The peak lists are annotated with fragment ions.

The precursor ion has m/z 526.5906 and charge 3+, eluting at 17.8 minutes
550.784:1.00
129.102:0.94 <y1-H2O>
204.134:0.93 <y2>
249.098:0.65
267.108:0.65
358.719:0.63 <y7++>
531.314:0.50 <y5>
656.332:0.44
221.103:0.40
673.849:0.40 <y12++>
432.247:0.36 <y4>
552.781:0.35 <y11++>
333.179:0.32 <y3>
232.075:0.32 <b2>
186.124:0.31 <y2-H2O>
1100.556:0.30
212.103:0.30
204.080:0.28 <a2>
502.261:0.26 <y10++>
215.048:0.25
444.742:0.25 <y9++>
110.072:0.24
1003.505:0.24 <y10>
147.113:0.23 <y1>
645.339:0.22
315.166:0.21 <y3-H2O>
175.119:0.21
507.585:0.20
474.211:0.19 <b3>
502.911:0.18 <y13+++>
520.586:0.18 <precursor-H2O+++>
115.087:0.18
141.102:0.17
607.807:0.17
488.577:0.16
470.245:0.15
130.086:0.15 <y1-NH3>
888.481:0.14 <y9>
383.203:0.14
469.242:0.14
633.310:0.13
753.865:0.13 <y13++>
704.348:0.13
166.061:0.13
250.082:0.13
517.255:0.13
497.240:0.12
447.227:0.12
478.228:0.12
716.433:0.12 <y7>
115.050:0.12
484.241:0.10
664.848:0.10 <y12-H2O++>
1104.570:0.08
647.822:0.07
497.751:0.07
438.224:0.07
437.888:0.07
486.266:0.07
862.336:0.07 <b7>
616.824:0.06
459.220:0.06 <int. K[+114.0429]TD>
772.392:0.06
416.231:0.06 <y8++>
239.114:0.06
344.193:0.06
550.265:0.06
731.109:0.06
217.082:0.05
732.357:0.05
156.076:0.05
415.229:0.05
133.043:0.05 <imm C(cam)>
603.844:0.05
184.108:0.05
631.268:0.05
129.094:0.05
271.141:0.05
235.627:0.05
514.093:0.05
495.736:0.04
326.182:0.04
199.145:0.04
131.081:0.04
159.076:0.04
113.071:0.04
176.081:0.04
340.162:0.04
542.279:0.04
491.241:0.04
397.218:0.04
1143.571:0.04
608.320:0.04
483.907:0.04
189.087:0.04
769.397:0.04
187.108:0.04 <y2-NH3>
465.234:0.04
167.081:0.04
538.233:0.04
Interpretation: AC[+57.0215]K[+114.0429]TDGDGKVVEGK, confident
Modifications: carbamidomethylation on C2 and a diglycine remnant of ubiquitin on K3
Calculated monoisotopic mass: 1576.7515 Da
Error: -1.0 ppm
Intensity explained: 46%
Bonds covered: 12 of 13
Precursor neutral mass: 1576.750 Da
Order taken from the database: G8-K9

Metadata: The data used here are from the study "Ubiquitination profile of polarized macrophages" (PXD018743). Taxon: Mus musculus. Experimental condition: material: macrophages; treatment: vehicle (PBS); extract: K-ε-GG ubiquitin remnant peptide enrichment. Proteolysis was carried out with trypsin. Acquired on Q Exactive with HCD.